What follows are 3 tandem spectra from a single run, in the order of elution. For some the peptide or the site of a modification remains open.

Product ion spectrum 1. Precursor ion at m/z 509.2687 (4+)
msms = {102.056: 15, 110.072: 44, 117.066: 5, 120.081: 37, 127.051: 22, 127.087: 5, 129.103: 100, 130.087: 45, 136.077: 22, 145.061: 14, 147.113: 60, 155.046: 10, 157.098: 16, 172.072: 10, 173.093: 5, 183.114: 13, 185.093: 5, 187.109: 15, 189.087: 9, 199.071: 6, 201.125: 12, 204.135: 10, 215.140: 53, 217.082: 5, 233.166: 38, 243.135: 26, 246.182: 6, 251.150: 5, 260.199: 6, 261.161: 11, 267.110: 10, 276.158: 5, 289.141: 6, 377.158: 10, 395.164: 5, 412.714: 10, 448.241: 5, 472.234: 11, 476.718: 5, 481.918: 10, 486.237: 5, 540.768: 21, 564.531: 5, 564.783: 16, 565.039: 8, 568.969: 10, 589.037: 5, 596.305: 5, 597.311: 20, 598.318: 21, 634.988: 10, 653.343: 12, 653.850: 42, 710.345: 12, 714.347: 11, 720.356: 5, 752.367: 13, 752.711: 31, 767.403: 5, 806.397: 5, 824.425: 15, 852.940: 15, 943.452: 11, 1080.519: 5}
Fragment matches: y1 +K 147.113, y2 +E 276.158, y4 +TA 448.241, y7 +SRD 806.397, y8 +H 943.452, y8^2 472.234, y9 +H 1080.519, y9^2 540.768, y10^2 +I 597.311, y11^2 +L 653.850, y13^2 +NI 767.403, y15^2 +GG 824.425, y16^2 +G 852.940, y16^3 568.969, b2 +IE 243.135, y1-18 129.103, y1-17 130.087, b8-18 710.345, a2 215.140, SG-28 internal 117.066, SG-18 internal 127.051, SG internal 145.061, GN internal 172.072, TA internal 173.093, ES-28 internal 189.087, ES-18 internal 199.071, ES internal 217.082, IH internal 251.150, imm(E) 102.056, imm(H) 110.072
Best match: IESGGGNILIHHSRDTAEK
Confidence: high
Share of listed intensity explained: 60%; Bonds covered: 12 of 18

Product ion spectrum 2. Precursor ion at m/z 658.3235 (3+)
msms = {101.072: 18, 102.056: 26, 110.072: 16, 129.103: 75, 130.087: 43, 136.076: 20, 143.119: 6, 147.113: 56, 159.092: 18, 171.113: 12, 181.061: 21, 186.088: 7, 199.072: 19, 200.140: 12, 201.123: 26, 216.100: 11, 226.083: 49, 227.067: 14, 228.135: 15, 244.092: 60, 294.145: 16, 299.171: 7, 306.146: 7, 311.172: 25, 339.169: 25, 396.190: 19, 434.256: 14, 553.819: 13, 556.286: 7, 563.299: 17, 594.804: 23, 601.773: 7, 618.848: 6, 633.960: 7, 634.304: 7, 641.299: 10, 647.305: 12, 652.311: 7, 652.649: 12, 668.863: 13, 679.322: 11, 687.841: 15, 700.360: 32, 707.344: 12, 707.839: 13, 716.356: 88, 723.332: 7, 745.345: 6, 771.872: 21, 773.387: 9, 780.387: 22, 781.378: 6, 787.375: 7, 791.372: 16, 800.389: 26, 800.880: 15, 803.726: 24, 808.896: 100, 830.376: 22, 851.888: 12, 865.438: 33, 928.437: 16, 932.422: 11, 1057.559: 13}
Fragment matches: y1 +K 147.113, y3 +RM 434.256, y4 +E 563.299, y5 +H 700.360, y8 +TQK 1057.559, y9^2 +M 594.804, y10^2 +W 687.841, y11^2 +G 716.356, y12^2 +Q 780.387, y13^2 +G 808.896, y14^2 +L 865.438, b2 +EN 244.092, y1-18 129.103, y1-17 130.087, y11-18^2 707.344, y11-17^2 707.839, y12-17^2 771.872, y13-17^2 800.389, b2-18 226.083, b2-17 227.067, b3-18 339.169, b4-18 396.190, a1 102.056, a2 216.100, precursor-17^3 652.649, LG-28 internal 143.119, LG internal 171.113, GQ internal 186.088, NL-28 internal 200.140, NL internal 228.135, LGQ internal 299.171, imm(Q) 101.072, imm(H) 110.072, imm(W) 159.092
Best match: ENLGQGWMTQKHERMK
Confidence: high
Share of listed intensity explained: 71%; Bonds covered: 11 of 15

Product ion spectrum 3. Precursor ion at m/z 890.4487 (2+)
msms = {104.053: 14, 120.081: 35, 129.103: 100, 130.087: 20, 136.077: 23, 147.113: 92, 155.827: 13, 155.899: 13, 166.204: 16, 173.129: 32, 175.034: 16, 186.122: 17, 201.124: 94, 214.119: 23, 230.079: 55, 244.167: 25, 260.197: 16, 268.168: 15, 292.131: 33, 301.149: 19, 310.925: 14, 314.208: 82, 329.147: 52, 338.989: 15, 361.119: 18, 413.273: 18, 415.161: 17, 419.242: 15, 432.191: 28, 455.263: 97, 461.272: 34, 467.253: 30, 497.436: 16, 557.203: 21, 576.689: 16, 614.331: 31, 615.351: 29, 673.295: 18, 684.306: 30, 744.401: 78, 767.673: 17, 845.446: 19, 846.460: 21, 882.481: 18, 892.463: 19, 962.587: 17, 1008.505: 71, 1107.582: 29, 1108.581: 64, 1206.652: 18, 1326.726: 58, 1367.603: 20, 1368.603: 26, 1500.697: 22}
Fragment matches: y1 +K 147.113, y2 +L 260.197, y4 +SN 461.272, y6 +PW 744.401, y7 +T 845.446, y8 +Y 1008.505, y9 +V 1107.582, y10 +V 1206.652, b3 +MN[Deamidated]N 361.119, b6 +VNV 673.295, y1-18 129.103, y1-17 130.087, b5-17 557.203, N[Deamidated]NV internal 329.147, imm(M) 104.053, imm(Y) 136.077
Best match: MN[Deamidated]NVNVVYTPWSNLK
Confidence: medium
Lower-ranked matches: MNN[Deamidated]VNVVYTPWSNLK (very low)

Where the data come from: This one is from Homo sapiens. Recorded for this sample: method: Q Exactive, LC-MS/MS. For digestion, trypsin was used. Which fragmentation method? HCD.